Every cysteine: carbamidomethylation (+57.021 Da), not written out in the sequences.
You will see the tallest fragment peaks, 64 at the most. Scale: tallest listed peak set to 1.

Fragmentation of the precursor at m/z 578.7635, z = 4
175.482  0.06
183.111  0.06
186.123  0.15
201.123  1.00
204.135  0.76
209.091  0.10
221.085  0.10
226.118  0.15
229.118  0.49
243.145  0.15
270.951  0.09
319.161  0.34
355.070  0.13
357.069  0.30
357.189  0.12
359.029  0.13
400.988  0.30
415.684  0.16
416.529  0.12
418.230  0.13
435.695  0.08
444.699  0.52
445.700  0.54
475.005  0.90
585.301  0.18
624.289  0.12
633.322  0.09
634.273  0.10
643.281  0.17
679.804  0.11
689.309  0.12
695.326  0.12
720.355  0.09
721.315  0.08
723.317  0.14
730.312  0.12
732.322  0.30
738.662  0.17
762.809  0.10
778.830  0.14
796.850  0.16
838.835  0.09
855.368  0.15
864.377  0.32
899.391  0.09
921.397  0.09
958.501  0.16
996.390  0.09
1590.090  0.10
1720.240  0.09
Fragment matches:
m/z 186.123: y2-H2O
m/z 201.123: a2
m/z 204.135: y2
m/z 229.118: b2
m/z 243.145: internal NK
m/z 319.161: y3
m/z 357.189: internal NKN
m/z 418.230: y4
m/z 585.301: b5
m/z 633.322: y6
m/z 634.273: y12-H2O(2+)
m/z 643.281: y12(2+)
m/z 720.355: y7
m/z 721.315: y14-H2O(2+)
m/z 730.312: y14(2+)
m/z 778.830: y15-NH3(2+)
m/z 796.850: b15(2+)
m/z 855.368: y17-H2O(2+)
m/z 864.377: y17(2+)
m/z 921.397: y18(2+)
Hits:
1) VENKNPGNSSPITSESNTVDGK, carrying a calcium ion in place of two protons (+37.947 Da) at an undetermined site (confidence 40%)

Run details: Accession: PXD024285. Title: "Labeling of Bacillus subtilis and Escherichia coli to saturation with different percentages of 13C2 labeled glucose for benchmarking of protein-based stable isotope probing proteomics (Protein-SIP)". The study covers Escherichia coli and Bacillus subtilis subsp. subtilis 6051-HGW. Benchmark for protein-based stable isotope probing: Escherichia coli and Bacillus subtilis pure cultures were grown to saturation labeling with glucose in which 0 to 10% was replaced by single-carbon labeled 13C2 glucose (eight levels, triplicate cultures). Proteomes were measured to test algorithms estimating 13C content of peptides. Digestion enzyme: trypsin. MS/MS on Q Exactive Plus, fragmentation by HCD.